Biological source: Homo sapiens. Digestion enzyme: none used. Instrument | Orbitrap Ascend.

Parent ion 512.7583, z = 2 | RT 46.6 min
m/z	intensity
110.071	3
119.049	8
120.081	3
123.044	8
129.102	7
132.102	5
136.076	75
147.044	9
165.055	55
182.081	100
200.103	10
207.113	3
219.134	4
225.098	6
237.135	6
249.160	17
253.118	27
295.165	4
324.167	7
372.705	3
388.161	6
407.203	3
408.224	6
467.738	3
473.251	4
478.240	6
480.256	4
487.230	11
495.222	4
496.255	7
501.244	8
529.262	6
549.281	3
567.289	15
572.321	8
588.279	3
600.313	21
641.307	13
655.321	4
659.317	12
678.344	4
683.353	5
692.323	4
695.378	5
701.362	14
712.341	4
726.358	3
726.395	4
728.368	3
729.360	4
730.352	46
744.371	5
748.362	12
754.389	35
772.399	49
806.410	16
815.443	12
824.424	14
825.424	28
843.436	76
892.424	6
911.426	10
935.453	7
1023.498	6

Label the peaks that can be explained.
110.071 is Imm-H; 136.076 is Imm-Y; 182.081 is y1; 225.098 is int SH; 237.135 is int HV; 249.160 is a2; 253.118 is y2; 324.167 is int SHV; 388.161 is int YSH; 473.251 is a4; 487.230 is int YSHV; 501.244 is b4; 572.321 is a5; 600.313 is b5; 683.353 is b6-H2O; 701.362 is b6; 730.352 is y7-H2O; 748.362 is y7; 754.389 is b7-H2O; 772.399 is b7; 815.443 is a8; 825.424 is b8-H2O; 843.436 is b8; 911.426 is y8

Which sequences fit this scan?
IYSHVTAAY, probability 99%

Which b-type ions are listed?
b4, b5, b6, b7 and b8.

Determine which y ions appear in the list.
y1, y2, y7 and y8.